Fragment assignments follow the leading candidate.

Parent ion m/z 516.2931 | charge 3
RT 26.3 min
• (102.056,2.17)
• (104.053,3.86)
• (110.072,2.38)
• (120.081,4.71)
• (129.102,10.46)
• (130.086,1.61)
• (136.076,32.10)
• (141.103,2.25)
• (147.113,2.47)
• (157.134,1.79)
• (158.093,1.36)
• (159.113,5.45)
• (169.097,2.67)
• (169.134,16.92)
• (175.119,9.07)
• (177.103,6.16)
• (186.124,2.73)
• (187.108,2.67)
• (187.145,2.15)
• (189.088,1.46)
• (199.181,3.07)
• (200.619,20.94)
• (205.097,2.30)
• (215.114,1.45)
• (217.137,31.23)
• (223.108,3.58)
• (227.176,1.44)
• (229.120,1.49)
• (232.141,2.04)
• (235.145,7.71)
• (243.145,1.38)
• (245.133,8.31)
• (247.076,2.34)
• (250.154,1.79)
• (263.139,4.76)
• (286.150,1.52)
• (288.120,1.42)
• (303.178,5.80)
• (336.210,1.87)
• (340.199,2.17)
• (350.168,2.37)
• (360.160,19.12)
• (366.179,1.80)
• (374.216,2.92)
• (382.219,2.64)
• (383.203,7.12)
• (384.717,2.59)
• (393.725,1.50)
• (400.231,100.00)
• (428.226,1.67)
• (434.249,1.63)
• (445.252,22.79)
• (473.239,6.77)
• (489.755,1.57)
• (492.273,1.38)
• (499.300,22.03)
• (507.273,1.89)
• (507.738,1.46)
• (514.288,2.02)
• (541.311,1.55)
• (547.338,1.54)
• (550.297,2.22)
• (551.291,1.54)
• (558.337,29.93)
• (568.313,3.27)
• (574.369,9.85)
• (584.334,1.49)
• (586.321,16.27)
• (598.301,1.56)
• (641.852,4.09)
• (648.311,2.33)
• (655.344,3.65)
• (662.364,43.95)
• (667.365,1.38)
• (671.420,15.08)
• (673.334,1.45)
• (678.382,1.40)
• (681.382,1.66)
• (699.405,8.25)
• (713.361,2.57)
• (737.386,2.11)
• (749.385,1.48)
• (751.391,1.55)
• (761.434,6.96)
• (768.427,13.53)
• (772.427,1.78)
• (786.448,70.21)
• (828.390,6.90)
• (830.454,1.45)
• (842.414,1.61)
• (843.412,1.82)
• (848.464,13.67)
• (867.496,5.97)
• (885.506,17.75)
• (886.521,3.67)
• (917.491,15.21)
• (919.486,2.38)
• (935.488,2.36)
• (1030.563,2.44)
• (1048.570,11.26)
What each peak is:
y1 +R	175.12
y2 +G	232.14
y3 +A	303.18
y4 +P	400.23
y4^2	200.62
y5 +V	499.30
y5^2	250.15
y6 +Y	662.36
y7 +V	761.43
y8 +S	848.46
y13^2	681.38
b2 +GK	186.12
b3 +G	243.15
b5 +TE	473.24
b6 +L	586.32
b7 +I	699.41
b8^2 +S	393.73
b9 +V	885.51
b10 +Y	1048.57
y1-NH3	158.09
y2-NH3	215.11
y3-NH3	286.15
y4-H2O	382.22
y4-NH3	383.20
y8-H2O	830.45
b2-NH3	169.10
b6-H2O	568.31
b8-H2O	768.43
b8-H2O^2	384.72
b9-H2O	867.50
b9-H2O^2	434.25
b10-H2O	1030.56
int SV-CO	159.11
int SV	187.11
int LI-CO	199.18
int LI	227.18
int VY-CO	235.15
int VY	263.14
int GTE	288.12
imm E	102.06
imm Y	136.08
Putative IDs:
1. GKGTELISVYVPAGR, 99%
Calculated monoisotopic mass: 1545.8515 Da
Share of listed intensity explained: 53%
Bonds covered: 12 of 14
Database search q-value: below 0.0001
Protein: Peptide chain release factor subunit 1 (prf1, P61731)
Measured neutral mass: 1545.857 Da

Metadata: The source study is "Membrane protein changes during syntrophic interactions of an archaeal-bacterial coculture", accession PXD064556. The study's record names Nitratidesulfovibrio vulgaris str. Hildenborough and Methanococcus maripaludis S2. Recorded for this sample: treatment: monoculture; material: whole cells; medium: CCMA medium, anaerobic, 37 °C; time: stationary phase. Proteins were digested with trypsin. MS instrument: Orbitrap Exploris 480 | fragmentation: HCD.